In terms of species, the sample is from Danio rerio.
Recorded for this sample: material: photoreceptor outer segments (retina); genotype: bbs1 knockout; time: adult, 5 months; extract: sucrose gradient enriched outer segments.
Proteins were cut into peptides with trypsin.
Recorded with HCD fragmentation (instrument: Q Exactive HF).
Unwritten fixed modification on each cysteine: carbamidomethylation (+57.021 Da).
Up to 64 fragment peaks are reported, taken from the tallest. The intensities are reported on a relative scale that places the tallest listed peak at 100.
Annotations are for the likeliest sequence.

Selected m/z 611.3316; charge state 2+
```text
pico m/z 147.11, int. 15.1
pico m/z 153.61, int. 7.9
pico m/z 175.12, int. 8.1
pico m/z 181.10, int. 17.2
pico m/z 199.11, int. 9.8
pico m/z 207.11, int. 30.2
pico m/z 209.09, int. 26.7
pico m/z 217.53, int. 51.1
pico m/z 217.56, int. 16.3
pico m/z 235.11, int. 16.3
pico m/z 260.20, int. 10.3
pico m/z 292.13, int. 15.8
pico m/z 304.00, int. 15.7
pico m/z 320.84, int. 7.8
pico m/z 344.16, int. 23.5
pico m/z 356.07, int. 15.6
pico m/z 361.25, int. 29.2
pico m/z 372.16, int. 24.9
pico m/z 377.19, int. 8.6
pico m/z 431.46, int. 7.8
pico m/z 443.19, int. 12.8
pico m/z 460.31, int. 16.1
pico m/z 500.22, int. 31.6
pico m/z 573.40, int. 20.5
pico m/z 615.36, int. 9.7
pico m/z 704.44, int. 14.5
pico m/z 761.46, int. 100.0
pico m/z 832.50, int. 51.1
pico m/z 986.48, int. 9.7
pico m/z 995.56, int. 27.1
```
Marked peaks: 147.11 y1 | 260.20 y2 | 361.25 y3 | 460.31 y4 | 573.40 y5 | 704.44 y6 | 761.46 y7 | 832.50 y8 | 995.56 y9 | 209.09 b2-H2O | 372.16 b3-H2O | 443.19 b4-H2O | 500.22 b5-H2O | 199.11 a2 | 207.11 internal-YA-CO | 235.11 internal-YA | 292.13 internal-YAG
Interpretation: EPYAGMLVTLK, near certain, 99%
Calculated mass: 1220.6475 Da
Precursor mass error: +0.9 ppm
Cleavages seen: 9 of 10
Protein: YjeF N-terminal domain-containing 3 (yjefn3, Q1LVI2)
Protein positions: 158-168
Taxon: Danio rerio
Neutral mass: 1220.649 Da